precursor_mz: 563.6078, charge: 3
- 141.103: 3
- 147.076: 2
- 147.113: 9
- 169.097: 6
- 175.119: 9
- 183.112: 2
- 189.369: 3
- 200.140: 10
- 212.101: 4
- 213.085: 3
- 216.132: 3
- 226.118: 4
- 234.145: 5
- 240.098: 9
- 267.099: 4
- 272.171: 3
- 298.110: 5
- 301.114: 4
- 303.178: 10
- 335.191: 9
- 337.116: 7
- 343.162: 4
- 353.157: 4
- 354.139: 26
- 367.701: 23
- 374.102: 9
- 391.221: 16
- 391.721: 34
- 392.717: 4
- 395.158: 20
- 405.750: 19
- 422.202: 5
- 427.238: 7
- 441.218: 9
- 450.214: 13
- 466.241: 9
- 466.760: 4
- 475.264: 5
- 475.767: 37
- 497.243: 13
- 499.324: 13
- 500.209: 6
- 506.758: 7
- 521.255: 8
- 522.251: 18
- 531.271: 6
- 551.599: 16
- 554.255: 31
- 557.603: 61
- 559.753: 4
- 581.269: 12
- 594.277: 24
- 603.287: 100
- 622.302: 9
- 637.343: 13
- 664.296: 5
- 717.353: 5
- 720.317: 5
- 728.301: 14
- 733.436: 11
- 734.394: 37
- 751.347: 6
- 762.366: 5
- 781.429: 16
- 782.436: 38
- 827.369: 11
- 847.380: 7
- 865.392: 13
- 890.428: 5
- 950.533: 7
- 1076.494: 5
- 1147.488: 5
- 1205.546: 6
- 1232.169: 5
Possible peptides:
1. QQNIPDKNETGETSK | confident, 99%
PTMs: none; Elemental formula: C68H113N21O29; Share of listed intensity explained: 36%; Cleavages seen: 9 of 14; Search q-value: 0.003; Measured neutral mass: 1687.802 Da; Residues whose order the peaks leave open: Q1-I4, P5-D6, G11-E12
Assigned peaks:
147.113	y1
216.132	y2-H2O
234.145	y2
240.098	b2-NH3
335.191	y3
353.157	b3-H2O
354.139	b3-NH3
466.241	b4-H2O
497.243	y9++
521.255	y5
557.603	prec-H2O+++
594.277	y11-H2O++
603.287	y11++
622.302	y6
751.347	y7
847.380	y8-H2O
865.392	y8
1205.546	y11

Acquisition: This sample is of Arabidopsis thaliana origin. Recorded for this sample: material: cell suspension culture; extract: GSrhino affinity purification, on-bead digest. Protein digestion was performed with trypsin. Instrument for these spectra: Q Exactive.